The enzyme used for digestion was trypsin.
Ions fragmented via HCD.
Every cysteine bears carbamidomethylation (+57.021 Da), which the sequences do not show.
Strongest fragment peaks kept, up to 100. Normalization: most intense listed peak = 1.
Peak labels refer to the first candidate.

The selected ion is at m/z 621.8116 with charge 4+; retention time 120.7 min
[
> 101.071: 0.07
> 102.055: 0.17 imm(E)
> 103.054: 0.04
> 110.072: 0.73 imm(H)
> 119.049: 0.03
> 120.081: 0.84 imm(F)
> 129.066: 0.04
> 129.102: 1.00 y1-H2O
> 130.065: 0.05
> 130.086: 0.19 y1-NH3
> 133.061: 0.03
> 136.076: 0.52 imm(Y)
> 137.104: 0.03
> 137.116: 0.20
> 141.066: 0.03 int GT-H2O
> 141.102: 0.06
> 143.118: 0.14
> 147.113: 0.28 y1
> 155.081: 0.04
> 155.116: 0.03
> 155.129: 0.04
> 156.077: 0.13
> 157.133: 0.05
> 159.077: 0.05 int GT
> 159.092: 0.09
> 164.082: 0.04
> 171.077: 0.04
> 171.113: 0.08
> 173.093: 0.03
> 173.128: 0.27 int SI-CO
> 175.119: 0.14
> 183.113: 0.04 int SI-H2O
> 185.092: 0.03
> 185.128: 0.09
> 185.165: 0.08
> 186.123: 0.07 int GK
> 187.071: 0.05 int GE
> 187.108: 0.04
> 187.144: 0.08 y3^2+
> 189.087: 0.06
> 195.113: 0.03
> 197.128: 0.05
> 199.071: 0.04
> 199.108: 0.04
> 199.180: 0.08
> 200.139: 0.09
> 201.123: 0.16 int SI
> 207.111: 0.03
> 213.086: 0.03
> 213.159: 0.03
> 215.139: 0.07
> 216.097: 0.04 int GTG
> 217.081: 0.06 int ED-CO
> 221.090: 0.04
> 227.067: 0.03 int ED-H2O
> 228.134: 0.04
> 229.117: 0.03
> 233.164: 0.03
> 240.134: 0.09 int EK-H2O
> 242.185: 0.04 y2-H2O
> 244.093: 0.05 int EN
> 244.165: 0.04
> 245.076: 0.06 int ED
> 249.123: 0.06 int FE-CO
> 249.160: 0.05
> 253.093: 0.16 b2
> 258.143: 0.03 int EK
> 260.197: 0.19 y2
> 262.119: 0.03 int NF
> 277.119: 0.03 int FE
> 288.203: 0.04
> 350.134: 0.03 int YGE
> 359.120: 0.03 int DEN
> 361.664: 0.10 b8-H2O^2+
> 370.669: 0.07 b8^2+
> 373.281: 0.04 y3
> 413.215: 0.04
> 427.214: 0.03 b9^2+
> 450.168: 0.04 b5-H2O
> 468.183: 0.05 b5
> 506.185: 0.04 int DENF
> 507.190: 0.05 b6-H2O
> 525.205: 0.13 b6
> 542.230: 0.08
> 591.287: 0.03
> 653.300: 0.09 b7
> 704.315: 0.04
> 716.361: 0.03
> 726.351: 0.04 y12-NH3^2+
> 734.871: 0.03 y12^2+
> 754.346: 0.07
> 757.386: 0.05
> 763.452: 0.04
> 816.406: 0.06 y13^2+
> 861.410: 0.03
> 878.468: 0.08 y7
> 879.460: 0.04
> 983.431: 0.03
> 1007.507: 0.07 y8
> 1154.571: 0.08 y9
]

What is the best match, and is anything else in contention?
HN(+0.98)GTGGKSIYGEKFEDENFILK, probability 99%

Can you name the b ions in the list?
b2, b5, b6, b7, b8 and b9.

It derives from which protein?
Peptidyl-prolyl cis-trans isomerase A (PPIA, P62937), residues 70 to 91.

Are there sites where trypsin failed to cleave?
Yes, 2: after K7 and K13.

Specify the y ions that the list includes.
y1, y2, y3, y7, y8, y9, y12 and y13.